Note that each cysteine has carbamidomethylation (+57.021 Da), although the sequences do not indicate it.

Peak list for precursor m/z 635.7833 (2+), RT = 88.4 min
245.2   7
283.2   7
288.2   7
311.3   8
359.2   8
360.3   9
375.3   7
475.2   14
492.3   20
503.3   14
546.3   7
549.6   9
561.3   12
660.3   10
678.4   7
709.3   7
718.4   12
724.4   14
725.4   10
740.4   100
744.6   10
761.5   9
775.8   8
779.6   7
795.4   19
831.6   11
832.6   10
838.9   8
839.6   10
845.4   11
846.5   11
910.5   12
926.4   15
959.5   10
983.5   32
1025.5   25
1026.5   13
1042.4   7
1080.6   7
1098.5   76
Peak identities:
y2-NH3+	245.2
y4-NH3+	475.2
y4+	492.3
b6-H2O+	660.3
b6+	678.4
y6+	740.4
y7+	926.4
y8+	983.5
y9-H2O+	1080.6
y9+	1098.5
Shortlist:
1) TADGWFTTEDK: 0.99
Mods: none
Molecular formula: C56H79N13O21
Explained intensity: 48%
Cleavages seen: 6 of 10
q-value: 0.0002
Observed mass: 1269.552 Da

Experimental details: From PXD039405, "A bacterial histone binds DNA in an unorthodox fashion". Conditions of this sample: organism: Bdellovibrio bacteriovorus; material: cells; extract: sucrose gradient top fraction (soluble cytosolic proteins); method: LTQ Orbitrap Velos, CID, 120 min stepped gradient. Protein cleavage by trypsin. Fragmented by CID. Fragment m/z values are accurate only to about 0.5.